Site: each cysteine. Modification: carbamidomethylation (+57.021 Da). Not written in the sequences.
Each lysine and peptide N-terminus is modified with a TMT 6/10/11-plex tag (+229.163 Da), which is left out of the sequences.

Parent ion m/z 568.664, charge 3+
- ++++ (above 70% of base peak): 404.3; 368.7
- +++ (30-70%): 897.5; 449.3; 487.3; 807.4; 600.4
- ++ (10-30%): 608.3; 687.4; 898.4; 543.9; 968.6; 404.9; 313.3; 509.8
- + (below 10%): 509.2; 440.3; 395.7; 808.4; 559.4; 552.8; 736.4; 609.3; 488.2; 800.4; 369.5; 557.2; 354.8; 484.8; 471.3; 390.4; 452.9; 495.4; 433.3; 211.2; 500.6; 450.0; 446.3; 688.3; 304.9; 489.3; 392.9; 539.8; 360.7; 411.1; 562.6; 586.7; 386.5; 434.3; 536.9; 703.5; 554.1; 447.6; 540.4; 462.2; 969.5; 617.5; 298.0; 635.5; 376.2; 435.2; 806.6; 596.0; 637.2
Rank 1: LQHQAPLSIPTNR (secure)
PTMs: only the fixed ones
Bond coverage: 8 of 12
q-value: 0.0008
Organism: Mus musculus
Interpreted peaks:
- 487.3: y4
- 600.4: y5
- 687.4: y6
- 800.4: y7
- 897.5: y8
- 449.3: y8^2+
- 968.6: y9
- 484.8: y9^2+
- 617.5: y11^2+
- 471.3: b2
- 608.3: b3
- 736.4: b4
- 368.7: b4^2+
- 807.4: b5
- 404.3: b5^2+
- 452.9: b6^2+
- 509.8: b7^2+
- 552.8: b8^2+
- 440.3: y8-18^2+
- 543.9: b8-18^2+
- 488.2: y4 isotope
- 688.3: y6 isotope
- 808.4: b5 isotope
- 898.4: y8 isotope
- 969.5: y9 isotope

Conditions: The study's record names Homo sapiens and Mus musculus. The study asks how the CTLH (GID) ubiquitin ligase complex, directed by YPEL5, eliminates RNA-regulatory proteins during late erythropoiesis. These runs are the 12 basic reversed-phase fractions of one TMT-multiplexed proteomics experiment on sorted blood reticulocytes, apparently comparing mice deficient in UBE2H or MAEA (CTLH pathway components) with controls. Experimental condition: material: sorted blood reticulocytes; method: TMT multiplexed, SPS-MS3 with FAIMS; fraction: BPRP fraction 09. Protein digestion was performed with trypsin. Fragmentation used: CID. Fragments were measured at unit resolution, so match them within 0.5 m/z.